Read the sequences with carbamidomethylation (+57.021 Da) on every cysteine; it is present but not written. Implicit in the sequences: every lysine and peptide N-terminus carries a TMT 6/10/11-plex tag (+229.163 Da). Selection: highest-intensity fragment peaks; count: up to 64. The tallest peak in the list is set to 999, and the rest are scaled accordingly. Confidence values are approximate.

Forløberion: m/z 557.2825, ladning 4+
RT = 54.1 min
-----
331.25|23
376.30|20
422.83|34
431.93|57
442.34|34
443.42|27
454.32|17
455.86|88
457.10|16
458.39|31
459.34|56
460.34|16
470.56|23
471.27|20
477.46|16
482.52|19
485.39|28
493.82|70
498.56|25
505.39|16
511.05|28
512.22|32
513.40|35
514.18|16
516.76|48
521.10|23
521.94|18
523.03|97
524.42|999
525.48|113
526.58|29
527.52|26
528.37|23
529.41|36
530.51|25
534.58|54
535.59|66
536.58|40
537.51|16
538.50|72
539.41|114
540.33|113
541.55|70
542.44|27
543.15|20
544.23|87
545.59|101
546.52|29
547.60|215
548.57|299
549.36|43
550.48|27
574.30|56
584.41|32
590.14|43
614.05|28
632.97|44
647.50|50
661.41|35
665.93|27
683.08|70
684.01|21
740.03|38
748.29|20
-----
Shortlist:
#1 SVSDRHPN[+0.9840]GLANSSDQVGR	65%
Explained peaks: 459.34 (y4) | 574.30 (y5) | 661.41 (y6) | 455.86 (b11+++) | 460.34 (y4 isotope)

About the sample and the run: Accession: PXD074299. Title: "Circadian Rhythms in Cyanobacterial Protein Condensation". The sample was obtained from Synechococcus elongatus PCC 7942 = FACHB-805. Sample conditions: strain: PCC 7942; time: dawn; extract: insoluble pellet fraction. Cleaved with trypsin. Measured on Orbitrap Fusion Lumos (CID). Fragment m/z values are accurate only to about 0.5.